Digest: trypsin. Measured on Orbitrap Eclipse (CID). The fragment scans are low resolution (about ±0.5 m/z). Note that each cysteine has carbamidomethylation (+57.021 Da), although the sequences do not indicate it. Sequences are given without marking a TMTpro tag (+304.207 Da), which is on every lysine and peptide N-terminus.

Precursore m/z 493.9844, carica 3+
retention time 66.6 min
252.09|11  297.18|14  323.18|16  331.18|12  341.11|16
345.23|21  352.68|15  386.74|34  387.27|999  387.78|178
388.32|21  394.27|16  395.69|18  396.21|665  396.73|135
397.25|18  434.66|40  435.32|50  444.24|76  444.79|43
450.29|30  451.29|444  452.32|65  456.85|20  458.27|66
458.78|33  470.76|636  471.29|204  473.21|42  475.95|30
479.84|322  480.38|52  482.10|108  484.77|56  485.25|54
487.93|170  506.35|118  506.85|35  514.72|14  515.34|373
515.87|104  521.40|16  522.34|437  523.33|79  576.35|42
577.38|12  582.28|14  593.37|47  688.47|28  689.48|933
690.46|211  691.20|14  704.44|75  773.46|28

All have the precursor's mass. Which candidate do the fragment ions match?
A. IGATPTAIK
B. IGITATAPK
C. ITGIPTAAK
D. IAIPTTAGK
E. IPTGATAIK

Answer: C, ITGIPTAAK. The b and y ion matches total 1 for A, 3 for B, 7 for C, 2 for D and 2 for E.

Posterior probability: 0.99
Explained peaks: b4++ = 345.23 | y5++ = 396.21 | y1 = 451.29 | y1 iso1 = 452.32 | b7-H2O++ = 470.76 | b7++ = 479.84 | parent-H2O+++ = 487.93 | b8-H2O++ = 506.35 | b8++ = 515.34 | y2 = 522.34 | y2 iso1 = 523.33 | y3 = 593.37 | b4 = 689.48 | b4 iso1 = 690.46